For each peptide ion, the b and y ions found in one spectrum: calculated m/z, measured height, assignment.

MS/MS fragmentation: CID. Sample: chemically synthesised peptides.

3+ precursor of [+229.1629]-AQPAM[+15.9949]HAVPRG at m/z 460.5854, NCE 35
> MZ = 250.153 ab = 2 label = y5^2
> MZ = 301.207 ab = 3 label = b1
> MZ = 318.682 ab = 77 label = y6^2
> MZ = 329.193 ab = 23 label = y3
> MZ = 392.200 ab = 29 label = y7^2
> MZ = 427.719 ab = 26 label = y8^2
> MZ = 428.262 ab = 76 label = y4
> MZ = 429.266 ab = 77 label = b2
> MZ = 441.229 ab = 79 label = b6^2
> MZ = 476.747 ab = 67 label = b7^2
> MZ = 499.299 ab = 100 label = y5
> MZ = 526.319 ab = 28 label = b3
> MZ = 597.356 ab = 54 label = b4
> MZ = 636.358 ab = 69 label = y6
> MZ = 652.858 ab = 3 label = b10^2
> MZ = 744.391 ab = 35 label = b5
> MZ = 783.393 ab = 11 label = y7
> MZ = 854.430 ab = 1 label = y8

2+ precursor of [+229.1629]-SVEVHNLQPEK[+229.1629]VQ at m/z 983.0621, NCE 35
> MZ = 317.202 ab = 5 label = b1
> MZ = 416.271 ab = 7 label = b2
> MZ = 545.313 ab = 46 label = b3
> MZ = 603.403 ab = 13 label = y3
> MZ = 617.343 ab = 1 label = b9^2
> MZ = 644.382 ab = 34 label = b4
> MZ = 661.375 ab = 1 label = y9^2
> MZ = 681.864 ab = 1 label = b10^2
> MZ = 732.445 ab = 3 label = y4
> MZ = 781.441 ab = 27 label = b5
> MZ = 824.965 ab = 2 label = y12^2
> MZ = 829.498 ab = 100 label = y5
> MZ = 860.493 ab = 79 label = b11^2
> MZ = 895.484 ab = 47 label = b6
> MZ = 910.028 ab = 70 label = b12^2
> MZ = 957.557 ab = 14 label = y6
> MZ = 1008.568 ab = 27 label = b7
> MZ = 1070.641 ab = 18 label = y7
> MZ = 1136.626 ab = 67 label = b8
> MZ = 1184.684 ab = 26 label = y8
> MZ = 1321.743 ab = 31 label = y9
> MZ = 1362.721 ab = 9 label = b10
> MZ = 1420.811 ab = 11 label = y10
> MZ = 1549.854 ab = 5 label = y11
> MZ = 1648.922 ab = 2 label = y12

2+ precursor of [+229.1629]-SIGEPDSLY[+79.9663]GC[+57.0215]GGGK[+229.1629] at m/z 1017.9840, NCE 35
> MZ = 317.202 ab = 9 label = b1
> MZ = 376.276 ab = 8 label = y1
> MZ = 430.286 ab = 12 label = b2
> MZ = 433.297 ab = 3 label = y2
> MZ = 487.308 ab = 12 label = b3
> MZ = 490.319 ab = 4 label = y3
> MZ = 547.340 ab = 9 label = y4
> MZ = 616.350 ab = 69 label = b4
> MZ = 707.371 ab = 6 label = y5
> MZ = 710.312 ab = 6 label = y11^2
> MZ = 713.403 ab = 2 label = b5
> MZ = 764.392 ab = 21 label = y6
> MZ = 828.430 ab = 100 label = b6
> MZ = 859.887 ab = 2 label = y14^2
> MZ = 915.462 ab = 7 label = b7
> MZ = 1007.422 ab = 5 label = y7
> MZ = 1028.546 ab = 6 label = b8
> MZ = 1120.506 ab = 9 label = y8
> MZ = 1207.538 ab = 96 label = y9
> MZ = 1271.576 ab = 5 label = b9
> MZ = 1322.565 ab = 11 label = y10
> MZ = 1328.597 ab = 2 label = b10
> MZ = 1419.618 ab = 62 label = y11
> MZ = 1488.628 ab = 2 label = b11
> MZ = 1545.649 ab = 2 label = b12
> MZ = 1602.671 ab = 2 label = b13
> MZ = 1605.682 ab = 14 label = y13
> MZ = 1659.692 ab = 5 label = b14
> MZ = 1718.766 ab = 5 label = y14

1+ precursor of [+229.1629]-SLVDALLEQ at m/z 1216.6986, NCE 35
> MZ = 430.286 ab = 5 label = b2
> MZ = 529.355 ab = 9 label = b3
> MZ = 644.382 ab = 53 label = b4
> MZ = 715.419 ab = 35 label = b5
> MZ = 828.503 ab = 63 label = b6
> MZ = 941.587 ab = 68 label = b7
> MZ = 1070.630 ab = 100 label = b8

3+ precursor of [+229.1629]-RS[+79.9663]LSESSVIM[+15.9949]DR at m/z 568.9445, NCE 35
> MZ = 175.119 ab = 16 label = y1
> MZ = 193.639 ab = 11 label = b1^2
> MZ = 275.636 ab = 3 label = y4^2
> MZ = 277.138 ab = 33 label = b2^2
> MZ = 290.146 ab = 5 label = y2
> MZ = 325.171 ab = 3 label = y5^2
> MZ = 333.681 ab = 12 label = b3^2
> MZ = 368.687 ab = 100 label = y6^2
> MZ = 377.197 ab = 27 label = b4^2
> MZ = 386.271 ab = 9 label = b1
> MZ = 412.203 ab = 4 label = y7^2
> MZ = 437.181 ab = 20 label = y3
> MZ = 441.718 ab = 92 label = b5^2
> MZ = 476.724 ab = 31 label = y8^2
> MZ = 485.234 ab = 28 label = b6^2
> MZ = 520.240 ab = 44 label = y9^2
> MZ = 528.750 ab = 9 label = b7^2
> MZ = 550.265 ab = 94 label = y4
> MZ = 553.270 ab = 16 label = b2
> MZ = 576.782 ab = 3 label = y10^2
> MZ = 578.284 ab = 9 label = b8^2
> MZ = 634.826 ab = 21 label = b9^2
> MZ = 649.334 ab = 29 label = y5
> MZ = 660.281 ab = 2 label = y11^2
> MZ = 666.354 ab = 3 label = b3
> MZ = 708.344 ab = 18 label = b10^2
> MZ = 736.366 ab = 51 label = y6
> MZ = 753.386 ab = 3 label = b4
> MZ = 765.857 ab = 58 label = b11^2
> MZ = 823.398 ab = 81 label = y7
> MZ = 882.428 ab = 4 label = b5
> MZ = 952.440 ab = 36 label = y8
> MZ = 1039.472 ab = 16 label = y9
> MZ = 1152.557 ab = 13 label = y10
> MZ = 1155.561 ab = 2 label = b8

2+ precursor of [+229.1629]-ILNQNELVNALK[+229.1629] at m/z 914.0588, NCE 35
> MZ = 343.254 ab = 43 label = b1
> MZ = 376.276 ab = 73 label = y1
> MZ = 456.338 ab = 39 label = b2
> MZ = 489.360 ab = 39 label = y2
> MZ = 560.397 ab = 35 label = y3
> MZ = 570.381 ab = 37 label = b3
> MZ = 674.440 ab = 100 label = y4
> MZ = 698.440 ab = 35 label = b4
> MZ = 742.935 ab = 1 label = y11^2
> MZ = 773.508 ab = 51 label = y5
> MZ = 812.483 ab = 28 label = b5
> MZ = 886.592 ab = 50 label = y6
> MZ = 941.525 ab = 64 label = b6
> MZ = 1015.635 ab = 21 label = y7
> MZ = 1054.609 ab = 58 label = b7
> MZ = 1129.678 ab = 46 label = y8
> MZ = 1153.678 ab = 86 label = b8
> MZ = 1257.736 ab = 27 label = y9
> MZ = 1267.721 ab = 36 label = b9
> MZ = 1338.758 ab = 45 label = b10
> MZ = 1371.779 ab = 67 label = y10
> MZ = 1451.842 ab = 64 label = b11
> MZ = 1484.863 ab = 76 label = y11

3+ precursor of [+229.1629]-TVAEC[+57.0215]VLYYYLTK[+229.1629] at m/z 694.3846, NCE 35
> MZ = 376.276 ab = 100 label = y1
> MZ = 377.239 ab = 9 label = y4^2
> MZ = 458.771 ab = 5 label = y5^2
> MZ = 477.323 ab = 57 label = y2
> MZ = 501.323 ab = 17 label = b3
> MZ = 540.302 ab = 5 label = y6^2
> MZ = 590.407 ab = 26 label = y3
> MZ = 630.366 ab = 8 label = b4
> MZ = 753.471 ab = 17 label = y4
> MZ = 826.434 ab = 2 label = y11^2
> MZ = 889.465 ab = 9 label = b6
> MZ = 916.534 ab = 11 label = y5
> MZ = 1002.549 ab = 9 label = b7
> MZ = 1079.597 ab = 5 label = y6
> MZ = 1165.612 ab = 9 label = b8
> MZ = 1328.676 ab = 5 label = b9

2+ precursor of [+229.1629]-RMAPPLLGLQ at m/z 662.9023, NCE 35
> MZ = 260.160 ab = 3 label = y2
> MZ = 317.182 ab = 1 label = y3
> MZ = 386.271 ab = 3 label = b1
> MZ = 391.731 ab = 8 label = b5^2
> MZ = 430.266 ab = 3 label = y4
> MZ = 448.273 ab = 15 label = b6^2
> MZ = 504.815 ab = 24 label = b7^2
> MZ = 517.312 ab = 4 label = b2
> MZ = 533.326 ab = 100 label = b8^2
> MZ = 588.349 ab = 26 label = b3
> MZ = 589.868 ab = 59 label = b9^2
> MZ = 640.403 ab = 12 label = y6
> MZ = 685.402 ab = 3 label = b4
> MZ = 737.456 ab = 27 label = y7
> MZ = 808.493 ab = 1 label = y8
> MZ = 895.539 ab = 16 label = b6
> MZ = 1008.623 ab = 17 label = b7
> MZ = 1065.644 ab = 19 label = b8
> MZ = 1178.728 ab = 15 label = b9

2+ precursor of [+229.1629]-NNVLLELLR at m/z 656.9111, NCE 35
> MZ = 288.203 ab = 4 label = y2
> MZ = 344.213 ab = 16 label = b1
> MZ = 401.287 ab = 51 label = y3
> MZ = 458.256 ab = 23 label = b2
> MZ = 530.330 ab = 12 label = y4
> MZ = 557.324 ab = 36 label = b3
> MZ = 643.414 ab = 12 label = y5
> MZ = 670.409 ab = 50 label = b4
> MZ = 756.498 ab = 30 label = y6
> MZ = 783.493 ab = 37 label = b5
> MZ = 855.566 ab = 16 label = y7
> MZ = 912.535 ab = 100 label = b6
> MZ = 969.609 ab = 19 label = y8
> MZ = 1025.619 ab = 40 label = b7
> MZ = 1138.703 ab = 29 label = b8

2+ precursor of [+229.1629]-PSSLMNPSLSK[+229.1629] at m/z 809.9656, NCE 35
> MZ = 376.276 ab = 21 label = y1
> MZ = 414.255 ab = 5 label = b2
> MZ = 463.308 ab = 27 label = y2
> MZ = 501.287 ab = 17 label = b3
> MZ = 559.826 ab = 2 label = y8^2
> MZ = 576.392 ab = 7 label = y3
> MZ = 603.342 ab = 3 label = y9^2
> MZ = 614.371 ab = 30 label = b4
> MZ = 646.858 ab = 5 label = y10^2
> MZ = 663.424 ab = 7 label = y4
> MZ = 745.412 ab = 60 label = b5
> MZ = 760.477 ab = 100 label = y5
> MZ = 859.455 ab = 77 label = b6
> MZ = 874.520 ab = 40 label = y6
> MZ = 956.507 ab = 5 label = b7
> MZ = 1005.560 ab = 33 label = y7
> MZ = 1043.539 ab = 7 label = b8
> MZ = 1118.644 ab = 11 label = y8
> MZ = 1156.623 ab = 8 label = b9
> MZ = 1205.676 ab = 8 label = y9
> MZ = 1243.655 ab = 11 label = b10
> MZ = 1292.708 ab = 3 label = y10